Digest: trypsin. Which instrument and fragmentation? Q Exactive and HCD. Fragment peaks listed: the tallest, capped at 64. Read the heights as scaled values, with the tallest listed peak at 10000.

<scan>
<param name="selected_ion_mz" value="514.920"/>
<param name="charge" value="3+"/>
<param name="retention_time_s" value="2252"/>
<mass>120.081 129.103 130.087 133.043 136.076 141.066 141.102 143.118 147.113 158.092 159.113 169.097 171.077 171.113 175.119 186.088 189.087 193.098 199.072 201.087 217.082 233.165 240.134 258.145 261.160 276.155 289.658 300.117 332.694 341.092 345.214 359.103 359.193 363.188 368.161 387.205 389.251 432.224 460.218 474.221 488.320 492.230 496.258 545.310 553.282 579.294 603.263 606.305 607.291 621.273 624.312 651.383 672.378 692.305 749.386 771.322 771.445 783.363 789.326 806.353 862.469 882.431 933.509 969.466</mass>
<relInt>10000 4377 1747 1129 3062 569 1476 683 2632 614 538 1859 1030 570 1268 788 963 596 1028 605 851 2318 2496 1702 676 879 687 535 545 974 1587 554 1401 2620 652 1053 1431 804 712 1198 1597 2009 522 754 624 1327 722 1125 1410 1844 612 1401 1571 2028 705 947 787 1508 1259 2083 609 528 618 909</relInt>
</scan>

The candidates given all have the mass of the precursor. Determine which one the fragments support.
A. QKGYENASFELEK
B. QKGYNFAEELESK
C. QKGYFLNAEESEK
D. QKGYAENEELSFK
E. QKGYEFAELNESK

Final answer: C, QKGYFLNAEESEK. The number of matched b and y ions is 2 for A, 2 for B, 9 for C, 1 for D and 2 for E.

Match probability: 99%
Peak annotations: 120.081 = b2-18^2, 129.103 = y1-18, 130.087 = y1-17, 136.076 = immonium Y, 147.113 = y1, 158.092 = int NA-28, 186.088 = int NA, 189.087 = int ES-28, 199.072 = int ES-18, 201.087 = int AE, 217.082 = int ES, 233.165 = int FL-28, 240.134 = b2-17, 258.145 = y2-18, 261.160 = int FL, 276.155 = y2, 363.188 = y3, 368.161 = int GYF, 460.218 = y8^2, 474.221 = y4-18, 492.230 = y4, 496.258 = int KGYF, 603.263 = y5-18, 606.305 = b5-18, 607.291 = b5-17, 621.273 = y5, 624.312 = b5, 692.305 = y6, 789.326 = y7-17, 806.353 = y7